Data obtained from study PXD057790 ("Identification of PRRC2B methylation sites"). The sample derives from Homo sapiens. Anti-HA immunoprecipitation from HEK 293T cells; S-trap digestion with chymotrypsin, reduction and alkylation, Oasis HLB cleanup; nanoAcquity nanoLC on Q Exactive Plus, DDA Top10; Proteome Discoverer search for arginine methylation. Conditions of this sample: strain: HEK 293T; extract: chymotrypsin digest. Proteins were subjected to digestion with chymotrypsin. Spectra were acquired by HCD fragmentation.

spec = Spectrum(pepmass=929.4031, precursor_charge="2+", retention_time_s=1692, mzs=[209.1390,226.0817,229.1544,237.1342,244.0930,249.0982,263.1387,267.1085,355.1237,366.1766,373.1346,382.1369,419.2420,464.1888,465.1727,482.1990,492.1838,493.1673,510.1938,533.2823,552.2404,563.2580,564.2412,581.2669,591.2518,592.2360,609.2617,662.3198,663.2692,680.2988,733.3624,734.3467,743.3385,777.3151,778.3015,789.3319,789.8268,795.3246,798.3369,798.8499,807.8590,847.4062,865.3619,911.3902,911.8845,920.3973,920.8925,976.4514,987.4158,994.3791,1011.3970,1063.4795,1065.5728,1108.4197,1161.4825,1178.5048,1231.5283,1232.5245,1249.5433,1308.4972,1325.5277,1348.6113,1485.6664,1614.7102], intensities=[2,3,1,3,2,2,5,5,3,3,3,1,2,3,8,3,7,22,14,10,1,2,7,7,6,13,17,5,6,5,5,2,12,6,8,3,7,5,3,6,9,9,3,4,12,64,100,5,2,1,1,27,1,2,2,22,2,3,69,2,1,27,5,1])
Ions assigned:
m/z 209.1390: int HV-CO
m/z 226.0817: b2-H2O
m/z 237.1342: int HV
m/z 244.0930: b2
m/z 249.0982: int EH-H2O
m/z 263.1387: y2
m/z 267.1085: int EH
m/z 355.1237: b3-H2O
m/z 366.1766: int EHV
m/z 373.1346: b3
m/z 382.1369: int DEH
m/z 419.2420: y3
m/z 482.1990: a4
m/z 492.1838: b4-H2O
m/z 493.1673: b4-NH3
m/z 510.1938: b4
m/z 533.2823: y4
m/z 581.2669: a5
m/z 591.2518: b5-H2O
m/z 592.2360: b5-NH3
m/z 609.2617: b5
m/z 662.3198: y5
m/z 663.2692: b12^2+
m/z 680.2988: b6
m/z 733.3624: y6
m/z 743.3385: y13^2+
m/z 777.3151: b7-H2O
m/z 778.3015: b7-NH3
m/z 789.3319: b14-H2O^2+
m/z 789.8268: b14-NH3^2+
m/z 795.3246: b7
m/z 798.3369: b14^2+
m/z 798.8499: y14-H2O^2+
m/z 807.8590: y14^2+
m/z 847.4062: y7
m/z 920.3973: p-H2O^2+
m/z 920.8925: p-NH3^2+
m/z 976.4514: y8
m/z 994.3791: b9-NH3
m/z 1011.3970: b9
m/z 1063.4795: y9
m/z 1108.4197: b10-NH3
m/z 1161.4825: y10-NH3
m/z 1178.5048: y10
m/z 1231.5283: y11-H2O
m/z 1232.5245: y11-NH3
m/z 1249.5433: y11
m/z 1308.4972: b12-NH3
m/z 1325.5277: b12
m/z 1348.6113: y12
m/z 1485.6664: y13
m/z 1614.7102: y14
Plausible peptides: {"QDEHVADSENAENRPF": "99%"}
Formula: C76H112N24O31
Theoretical neutral mass: 1856.7925 Da
Precursor mass error: -0.5 ppm
Matched intensity: 92%
Bond coverage: 13 of 15
Protein match: Protein PRRC2B (PRRC2B, Q5JSZ5)
Taxon: Homo sapiens